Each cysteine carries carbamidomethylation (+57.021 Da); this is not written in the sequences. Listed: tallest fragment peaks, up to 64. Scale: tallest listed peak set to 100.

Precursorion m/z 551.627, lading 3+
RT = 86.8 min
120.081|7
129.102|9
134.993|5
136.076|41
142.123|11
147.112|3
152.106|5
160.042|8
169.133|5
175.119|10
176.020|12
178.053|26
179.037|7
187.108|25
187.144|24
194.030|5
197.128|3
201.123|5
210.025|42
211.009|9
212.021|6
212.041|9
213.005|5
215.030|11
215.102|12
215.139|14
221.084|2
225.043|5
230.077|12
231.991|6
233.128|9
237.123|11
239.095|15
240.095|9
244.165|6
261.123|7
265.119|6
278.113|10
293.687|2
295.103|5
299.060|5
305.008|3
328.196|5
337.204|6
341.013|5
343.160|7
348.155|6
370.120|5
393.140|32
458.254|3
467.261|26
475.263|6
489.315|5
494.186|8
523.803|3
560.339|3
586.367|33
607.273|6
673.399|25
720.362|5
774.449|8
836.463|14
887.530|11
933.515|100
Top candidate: LTYNDIPYSPSVKR
Certainty: 99%
Mods: none
Molecular formula: C75H117N19O23
Calculated monoisotopic mass: 1651.8570 Da
Matched intensity: 61%
Bonds covered: 8 of 13
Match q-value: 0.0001
Precursor neutral mass: 1651.859 Da
Residues the ladder does not order: L1-T2, Y3-D5, S11-K13
Peak assignments:
136.08,immonium Y
175.12,y1
187.11,int(SV)
187.14,a2
197.13,b2-H2O
215.14,b2
230.08,int(ND)
233.13,int(PY-CO)
237.12,int(TY-CO)
261.12,int(PY)
265.12,int(TY)
278.11,int(YN)
293.69,y5^2
328.20,y6-H2O^2
337.20,y6^2
343.16,int(NDI)
348.16,int(PYS)
393.14,int(YND)
458.25,y8-H2O^2
467.26,y8^2
489.32,y4
494.19,int(TYND)
523.80,y9^2
586.37,y5
607.27,b5
673.40,y6
720.36,b6
836.46,y7
933.52,y8

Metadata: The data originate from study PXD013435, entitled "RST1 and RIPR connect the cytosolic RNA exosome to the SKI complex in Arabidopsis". In terms of species, the sample is from Arabidopsis thaliana. Flower buds lysed in Tris/NaCl/Triton buffer; anti-GFP (or anti-HA control) magnetic microbead IP on MACS columns; on-bead elution, trypsin digestion; nanoLC-MS/MS on EASY-nLC 1000 with Q Exactive Plus. Enzyme: trypsin.